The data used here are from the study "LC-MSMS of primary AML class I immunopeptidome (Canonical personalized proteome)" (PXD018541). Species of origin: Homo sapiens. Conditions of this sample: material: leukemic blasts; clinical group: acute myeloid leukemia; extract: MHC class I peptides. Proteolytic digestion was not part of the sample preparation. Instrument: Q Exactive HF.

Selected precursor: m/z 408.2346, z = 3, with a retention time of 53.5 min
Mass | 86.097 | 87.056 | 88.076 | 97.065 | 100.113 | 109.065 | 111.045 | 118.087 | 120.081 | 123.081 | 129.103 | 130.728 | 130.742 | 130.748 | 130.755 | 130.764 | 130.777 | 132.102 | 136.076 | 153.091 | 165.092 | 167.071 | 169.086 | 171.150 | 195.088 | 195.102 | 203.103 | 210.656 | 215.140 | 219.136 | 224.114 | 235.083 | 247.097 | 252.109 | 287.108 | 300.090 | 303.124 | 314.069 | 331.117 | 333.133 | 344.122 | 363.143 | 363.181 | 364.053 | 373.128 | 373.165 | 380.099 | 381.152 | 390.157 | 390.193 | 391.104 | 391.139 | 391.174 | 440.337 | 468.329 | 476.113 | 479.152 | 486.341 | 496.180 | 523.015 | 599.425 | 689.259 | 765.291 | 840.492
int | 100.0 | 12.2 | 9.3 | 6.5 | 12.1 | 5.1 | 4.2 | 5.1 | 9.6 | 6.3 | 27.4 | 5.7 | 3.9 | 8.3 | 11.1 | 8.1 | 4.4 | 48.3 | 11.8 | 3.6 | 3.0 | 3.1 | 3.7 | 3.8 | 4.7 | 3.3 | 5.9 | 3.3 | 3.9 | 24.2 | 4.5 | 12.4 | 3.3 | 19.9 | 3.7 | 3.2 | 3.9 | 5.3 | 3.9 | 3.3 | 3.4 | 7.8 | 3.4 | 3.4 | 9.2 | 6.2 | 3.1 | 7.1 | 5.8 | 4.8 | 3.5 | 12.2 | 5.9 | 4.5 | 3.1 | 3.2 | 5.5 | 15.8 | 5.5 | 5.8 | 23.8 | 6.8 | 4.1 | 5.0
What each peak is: 132.102 = y1 +L; 486.341 = y4 +RVV; 599.425 = y5 +I; 252.109 = b2 +NH; 381.152 = b3 +E; 496.180 = b4 +D; 468.329 = y4-H2O; 235.083 = b2-NH3; 363.143 = b3-H2O; 479.152 = b4-NH3; 87.056 = a1; 224.114 = a2; 86.097 = immonium L/I
Putative peptide: NHEDKIRVVL, very high
Molecular formula: C53H91N17O16; Calculated mass: 1221.6830 Da; Intensity explained: 46%; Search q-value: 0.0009; Species: Homo sapiens; Neutral mass: 1221.682 Da